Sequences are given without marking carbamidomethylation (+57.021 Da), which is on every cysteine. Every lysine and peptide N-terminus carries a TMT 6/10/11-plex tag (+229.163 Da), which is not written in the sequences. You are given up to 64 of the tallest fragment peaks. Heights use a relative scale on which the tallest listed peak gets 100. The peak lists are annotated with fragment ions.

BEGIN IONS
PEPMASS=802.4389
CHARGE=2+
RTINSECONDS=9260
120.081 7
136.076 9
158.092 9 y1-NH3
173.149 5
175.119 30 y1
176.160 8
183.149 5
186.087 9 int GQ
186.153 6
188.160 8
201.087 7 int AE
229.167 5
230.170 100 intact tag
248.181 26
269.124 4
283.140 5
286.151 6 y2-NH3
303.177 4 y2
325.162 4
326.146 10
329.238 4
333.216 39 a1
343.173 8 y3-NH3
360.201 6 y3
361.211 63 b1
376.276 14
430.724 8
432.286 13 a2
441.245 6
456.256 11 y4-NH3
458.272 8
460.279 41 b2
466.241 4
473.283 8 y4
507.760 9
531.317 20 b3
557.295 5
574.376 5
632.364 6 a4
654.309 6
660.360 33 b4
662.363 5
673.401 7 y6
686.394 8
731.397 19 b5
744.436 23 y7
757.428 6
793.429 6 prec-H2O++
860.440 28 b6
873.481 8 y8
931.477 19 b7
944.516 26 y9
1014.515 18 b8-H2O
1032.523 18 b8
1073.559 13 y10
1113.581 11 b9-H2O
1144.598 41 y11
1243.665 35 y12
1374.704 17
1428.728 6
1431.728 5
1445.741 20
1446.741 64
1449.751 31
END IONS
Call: MVAEAEATVLGQR (near certain, 99%)
Modified residues: only the fixed ones; Molecular formula: C65[13C]4H119N18[15N]O22S; Error: +1.9 ppm; Explained intensity: 67%; Backbone bonds with an ion: 12 of 12; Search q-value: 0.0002; Species: Homo sapiens; Precursor neutral mass: 1602.863 Da

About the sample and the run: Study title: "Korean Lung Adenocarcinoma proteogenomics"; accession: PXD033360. Sample organism: Homo sapiens. Sample details: material: lung tissue; clinical group: never-smoker lung adenocarcinoma without EGFR or ALK alteration; extract: tryptic peptides, high-pH reversed-phase fraction, global proteome; fraction: 10. Proteins were digested with trypsin. Instrument = Q Exactive; fragmentation = HCD.